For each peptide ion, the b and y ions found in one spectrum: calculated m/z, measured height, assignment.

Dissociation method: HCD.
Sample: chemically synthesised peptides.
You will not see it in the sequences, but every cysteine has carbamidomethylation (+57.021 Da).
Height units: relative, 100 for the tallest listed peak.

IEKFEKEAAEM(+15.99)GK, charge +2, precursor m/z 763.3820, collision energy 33
147.113/15.0 "y1"
204.134/49.0 "y2"
243.134/37.0 "b2"
351.170/54.0 "y3"
371.229/20.0 "b3"
440.216/5.0 "y8^2"
480.212/21.0 "y4"
488.261/3.0 "b8^2"
518.297/54.0 "b4"
551.249/30.0 "y5"
578.271/15.0 "y10^2"
588.301/4.0 "b10^2"
622.286/38.0 "y6"
642.319/100.0 "y11^2"
647.340/28.0 "b5"
661.818/3.0 "b11^2"
706.840/39.0 "y12^2"
751.329/38.0 "y7"
775.435/6.0 "b6"
879.424/48.0 "y8"
904.477/10.0 "b7"
975.515/11.0 "b8"
1008.467/44.0 "y9"
1046.552/12.0 "b9"
1155.535/57.0 "y10"
1175.594/19.0 "b10"
1283.630/17.0 "y11"
1322.630/4.0 "b11"

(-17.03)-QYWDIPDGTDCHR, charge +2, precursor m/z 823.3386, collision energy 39
175.119/48.0 "y1"
275.103/15.0 "b2"
312.178/15.0 "y2"
373.156/2.0 "y6^2"
430.669/1.0 "y7^2"
461.182/40.0 "b3"
472.209/64.0 "y3"
479.196/10.0 "y8^2"
576.209/15.0 "b4"
587.235/8.0 "y4"
688.283/3.0 "y5"
745.305/89.0 "y6"
860.332/26.0 "y7"
957.384/100.0 "y8"
958.394/30.0 "b8"
1070.468/3.0 "y9"
1185.495/3.0 "y10"

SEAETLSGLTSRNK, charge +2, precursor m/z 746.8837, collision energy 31
147.113/4.9 "y1"
217.082/34.2 "b2"
261.156/4.9 "y2"
288.119/29.3 "b3"
417.162/12.2 "b4"
431.741/4.9 "y8^2"
488.283/2.4 "y9^2"
504.289/9.8 "y4"
518.209/12.2 "b5"
538.807/12.2 "y10^2"
603.328/12.2 "y11^2"
605.337/24.4 "y5"
631.293/4.9 "b6"
638.846/36.6 "y12^2"
703.368/2.4 "y13^2"
775.442/51.2 "y7"
862.474/100.0 "y8"
975.558/43.9 "y9"
1076.606/41.5 "y10"
1205.648/14.6 "y11"
1276.686/12.2 "y12"

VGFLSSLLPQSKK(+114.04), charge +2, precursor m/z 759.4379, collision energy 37
157.097/3.0 "b2"
261.156/16.0 "y1"
304.166/24.0 "b3"
389.251/24.0 "y2"
476.283/34.0 "y3"
504.282/1.0 "b5"
591.314/2.0 "b6"
604.341/4.0 "y4"
701.394/100.0 "y5"
814.478/16.0 "y6"
927.562/4.0 "y7"
1014.594/6.0 "y8"
1101.626/12.0 "y9"
1214.710/2.0 "y10"

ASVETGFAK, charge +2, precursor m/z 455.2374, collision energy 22
147.113/3.0 "y1"
159.076/38.0 "b2"
218.150/4.0 "y2"
258.145/6.0 "b3"
365.218/2.0 "y3"
376.203/57.0 "y7^2"
387.187/6.0 "b4"
419.719/16.0 "y8^2"
422.240/13.0 "y4"
488.235/2.0 "b5"
523.287/44.0 "y5"
652.330/100.0 "y6"
751.398/70.0 "y7"
838.430/17.0 "y8"

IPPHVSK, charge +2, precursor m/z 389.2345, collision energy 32
147.113/18.0 "y1"
211.144/13.0 "b2"
234.145/12.0 "y2"
235.640/9.0 "y4^2"
284.166/17.0 "y5^2"
332.692/73.0 "y6^2"
333.213/22.0 "y3"
470.272/24.0 "y4"
567.325/100.0 "y5"
664.378/44.0 "y6"